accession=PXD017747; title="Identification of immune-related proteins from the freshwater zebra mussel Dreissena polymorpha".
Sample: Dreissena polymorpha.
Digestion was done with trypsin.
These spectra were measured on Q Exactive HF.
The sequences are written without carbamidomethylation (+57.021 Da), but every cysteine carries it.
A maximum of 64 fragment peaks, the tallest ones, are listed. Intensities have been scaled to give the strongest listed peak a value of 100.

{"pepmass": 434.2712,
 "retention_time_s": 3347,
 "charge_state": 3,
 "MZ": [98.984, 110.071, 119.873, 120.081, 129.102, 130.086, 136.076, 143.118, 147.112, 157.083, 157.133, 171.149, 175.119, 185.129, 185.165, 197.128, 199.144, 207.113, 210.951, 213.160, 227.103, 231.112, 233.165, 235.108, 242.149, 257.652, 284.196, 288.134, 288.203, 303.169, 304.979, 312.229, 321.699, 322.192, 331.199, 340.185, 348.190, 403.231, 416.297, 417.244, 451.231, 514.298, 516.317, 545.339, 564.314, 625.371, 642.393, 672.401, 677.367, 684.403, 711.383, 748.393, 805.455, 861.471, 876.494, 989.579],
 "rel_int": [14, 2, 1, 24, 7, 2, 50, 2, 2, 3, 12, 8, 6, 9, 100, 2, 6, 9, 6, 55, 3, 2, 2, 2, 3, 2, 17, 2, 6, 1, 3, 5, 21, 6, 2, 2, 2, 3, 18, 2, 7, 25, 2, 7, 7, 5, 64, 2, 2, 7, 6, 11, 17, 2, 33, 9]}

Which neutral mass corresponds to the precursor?
Neutral mass: 1299.792 Da; formula: (m/z − 1.00728) × 3.

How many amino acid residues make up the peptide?
11 residues.

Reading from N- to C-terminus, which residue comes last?
Lysine, symbol K.

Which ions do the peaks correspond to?
* 147.112 = y1 +K
* 416.297 = y3 +LR
* 545.339 = y4 +E
* 642.393 = y5 +P
* 321.699 = y5^2
* 805.455 = y6 +Y
* 403.231 = y6^2
* 876.494 = y7 +A
* 989.579 = y8 +L
* 213.160 = b2 +LV
* 312.229 = b3 +V
* 129.102 = y1-H2O
* 130.086 = y1-NH3
* 625.371 = y5-NH3
* 185.165 = a2
* 157.133 = int LA-CO
* 171.149 = int VV-CO
* 185.129 = int LA
* 199.144 = int VV
* 207.113 = int AY-CO
* 227.103 = int PE
* 235.108 = int AY
* 284.196 = int VLA
* 340.185 = int PEL
* 348.190 = int LAY
* 136.076 = imm(Y)

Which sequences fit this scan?
LVVLAYPELRK
Confidence: very high

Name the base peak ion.
The ion a2 accounts for m/z 185.165: the first 2 residues (LV), charge 1+, minus CO.